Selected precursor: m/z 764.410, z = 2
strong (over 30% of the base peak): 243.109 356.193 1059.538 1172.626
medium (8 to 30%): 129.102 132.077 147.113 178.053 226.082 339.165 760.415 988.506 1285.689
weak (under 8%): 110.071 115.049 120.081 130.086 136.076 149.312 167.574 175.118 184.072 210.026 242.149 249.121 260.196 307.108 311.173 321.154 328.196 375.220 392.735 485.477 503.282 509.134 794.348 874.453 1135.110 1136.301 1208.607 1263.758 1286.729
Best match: NQLIANNGSIQDIK, probability 0.99
Mods: none; Elemental formula: C64H110N20O23; Monoisotopic mass: 1526.8053 Da; Share of listed intensity explained: 75%; Bond coverage: 10 of 13; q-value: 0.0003; Protein match: Ribonucleoside-diphosphate reductase (NEMVEDRAFT_v1g158066, A7RFW8); Residues: 670-683; Protein's organism: Nematostella vectensis; Precursor neutral mass: 1526.805 Da; Order not fixed by the main ion series: N1-Q2, G8-I10
Peak labels: [(147.113, "y1 +K"), (260.196, "y2 +I"), (375.220, "y3 +D"), (503.282, "y4 +Q"), (760.415, "y7 +GSI"), (874.453, "y8 +N"), (988.506, "y9 +N"), (1059.538, "y10 +A"), (1172.626, "y11 +I"), (243.109, "b2 +NQ"), (356.193, "b3 +L"), (129.102, "y1-H2O"), (130.086, "y1-NH3"), (226.082, "b2-NH3"), (339.165, "b3-NH3"), (328.196, "a3"), (242.149, "internal QL")]

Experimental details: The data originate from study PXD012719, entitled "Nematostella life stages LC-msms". Sample: Nematostella vectensis. The digesting enzyme was trypsin. Acquired on Q Exactive. Where isotope peaks gave a fragment's charge, it was converted to its singly charged m/z.